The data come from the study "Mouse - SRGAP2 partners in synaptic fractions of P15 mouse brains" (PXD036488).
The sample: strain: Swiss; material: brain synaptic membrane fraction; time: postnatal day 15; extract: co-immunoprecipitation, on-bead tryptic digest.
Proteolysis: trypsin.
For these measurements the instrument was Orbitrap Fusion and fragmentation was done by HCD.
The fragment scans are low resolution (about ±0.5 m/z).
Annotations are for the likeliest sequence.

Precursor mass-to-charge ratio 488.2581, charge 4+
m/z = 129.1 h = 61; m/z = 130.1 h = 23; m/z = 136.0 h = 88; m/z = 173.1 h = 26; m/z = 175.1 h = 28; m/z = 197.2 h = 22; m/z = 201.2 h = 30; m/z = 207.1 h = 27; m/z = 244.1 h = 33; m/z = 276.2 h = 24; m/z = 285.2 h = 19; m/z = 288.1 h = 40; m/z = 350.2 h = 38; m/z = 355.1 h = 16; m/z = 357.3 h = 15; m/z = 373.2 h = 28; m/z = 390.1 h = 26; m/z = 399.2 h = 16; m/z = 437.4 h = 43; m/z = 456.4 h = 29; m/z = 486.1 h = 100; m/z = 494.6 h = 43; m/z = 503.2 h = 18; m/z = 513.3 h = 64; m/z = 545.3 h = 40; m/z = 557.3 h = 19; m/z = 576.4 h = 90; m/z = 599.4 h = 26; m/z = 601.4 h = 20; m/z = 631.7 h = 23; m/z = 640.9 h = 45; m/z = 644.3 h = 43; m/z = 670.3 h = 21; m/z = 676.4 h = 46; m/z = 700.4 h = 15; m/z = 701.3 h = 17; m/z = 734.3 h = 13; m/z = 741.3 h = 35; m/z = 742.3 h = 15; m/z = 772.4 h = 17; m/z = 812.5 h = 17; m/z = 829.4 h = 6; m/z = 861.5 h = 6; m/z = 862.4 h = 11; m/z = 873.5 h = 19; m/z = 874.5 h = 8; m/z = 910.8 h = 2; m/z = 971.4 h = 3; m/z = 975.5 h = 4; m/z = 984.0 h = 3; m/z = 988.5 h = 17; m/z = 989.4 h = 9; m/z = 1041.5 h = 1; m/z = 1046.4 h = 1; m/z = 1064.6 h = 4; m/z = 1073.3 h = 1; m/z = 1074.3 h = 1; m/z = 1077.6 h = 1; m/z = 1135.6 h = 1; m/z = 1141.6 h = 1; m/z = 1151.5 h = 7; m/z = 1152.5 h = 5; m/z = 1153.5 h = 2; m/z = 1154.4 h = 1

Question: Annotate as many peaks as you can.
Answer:
ion	m/z
imm(Y)	136.0
y1	175.1
b2	244.1
y2	288.1
b3-H2O	355.1
b3	373.2
y3-H2O	399.2
y7++	437.4
b4	486.1
y8++	494.6
y4	545.3
y9++	576.4
b5	599.4
y10++	640.9
y5	644.3
b6	670.3
y11++	676.4
y6	772.4
y7	873.5
y7 isotope	874.5
y8-NH3	971.4
y8	988.5
y8 isotope	989.4
b9	1077.6
y9	1151.5
y9 isotope	1152.5

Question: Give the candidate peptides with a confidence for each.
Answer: DKEIIAEYDTQVKEIR
Confidence: confident

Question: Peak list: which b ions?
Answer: b2, b3, b4, b5, b6 and b9.

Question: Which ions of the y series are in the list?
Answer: y1, y2, y4, y5, y6, y7, y8, y9, y10 and y11.

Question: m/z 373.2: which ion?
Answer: m/z 373.2: b3, the first 3 residues (DKE), charge 1+.